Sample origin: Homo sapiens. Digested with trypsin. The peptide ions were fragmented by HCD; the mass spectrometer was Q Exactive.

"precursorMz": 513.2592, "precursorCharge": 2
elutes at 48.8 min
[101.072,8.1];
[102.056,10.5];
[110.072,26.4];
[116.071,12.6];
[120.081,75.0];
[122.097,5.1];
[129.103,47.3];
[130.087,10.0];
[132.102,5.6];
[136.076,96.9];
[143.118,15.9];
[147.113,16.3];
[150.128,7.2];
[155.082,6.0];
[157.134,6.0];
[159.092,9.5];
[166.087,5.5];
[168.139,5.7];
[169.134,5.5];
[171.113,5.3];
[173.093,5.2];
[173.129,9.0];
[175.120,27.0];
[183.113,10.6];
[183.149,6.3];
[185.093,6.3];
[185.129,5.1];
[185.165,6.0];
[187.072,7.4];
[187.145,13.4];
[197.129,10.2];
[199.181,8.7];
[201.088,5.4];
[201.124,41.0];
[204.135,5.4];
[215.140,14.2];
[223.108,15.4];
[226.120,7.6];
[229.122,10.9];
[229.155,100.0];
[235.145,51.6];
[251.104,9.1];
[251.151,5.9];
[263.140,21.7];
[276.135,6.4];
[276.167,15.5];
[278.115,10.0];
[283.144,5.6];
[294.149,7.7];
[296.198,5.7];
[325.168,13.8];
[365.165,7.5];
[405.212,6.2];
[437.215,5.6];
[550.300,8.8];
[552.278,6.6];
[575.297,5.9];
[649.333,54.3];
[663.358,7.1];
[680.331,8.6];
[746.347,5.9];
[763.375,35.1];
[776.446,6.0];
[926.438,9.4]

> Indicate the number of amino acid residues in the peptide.
It contains 8 residues.

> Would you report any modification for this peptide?
The answer is no.

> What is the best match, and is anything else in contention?
VYNPFETR (confidence 99%)

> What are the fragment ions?
175.120 -> y1, 276.167 -> y2, 405.212 -> y3, 552.278 -> y4, 649.333 -> y5, 325.168 -> y5++, 763.375 -> y6, 926.438 -> y7, 263.140 -> b2, 746.347 -> y6-NH3, 235.145 -> a2, 278.115 -> int. YN, 102.056 -> immonium E, 120.081 -> immonium F, 136.076 -> immonium Y

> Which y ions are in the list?
y1, y2, y3, y4, y5, y6 and y7.